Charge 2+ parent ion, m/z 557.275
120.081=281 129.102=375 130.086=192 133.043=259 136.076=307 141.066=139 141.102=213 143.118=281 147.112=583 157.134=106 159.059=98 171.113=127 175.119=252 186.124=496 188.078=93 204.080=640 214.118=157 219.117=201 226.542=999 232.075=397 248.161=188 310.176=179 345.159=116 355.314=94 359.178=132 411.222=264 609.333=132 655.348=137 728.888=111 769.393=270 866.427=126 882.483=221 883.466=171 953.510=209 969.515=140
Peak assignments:
* 147.112 = y1 +K
* 310.176 = y2 +Y
* 411.222 = y3 +T
* 655.348 = y5 +ML
* 769.393 = y6 +N
* 882.483 = y7 +L
* 953.510 = y8 +A
* 232.075 = b2 +C(cam)A
* 345.159 = b3 +L
* 129.102 = y1-18
* 130.086 = y1-17
* 133.043 = a1
* 204.080 = a2
* 359.178 = int LNM
* 136.076 = immonium Y
Top candidate: C(cam)ALNMLTYK
Probability correct: 0.99
Runners-up: none close
Modifications: carbamidomethylation on C1
Chemical formula: C48H80N12O14S2
Monoisotopic mass: 1112.5358 Da
Share of listed intensity explained: 49%
Backbone bonds with an ion: 7 of 8
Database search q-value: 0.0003
Observed mass: 1112.535 Da
Residues whose order the peaks leave open: M5-L6

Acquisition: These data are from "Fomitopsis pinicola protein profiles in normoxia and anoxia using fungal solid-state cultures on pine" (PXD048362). Biological source: Fomitopsis pinicola. The digestion used trypsin. These spectra were measured on Orbitrap Exploris 480.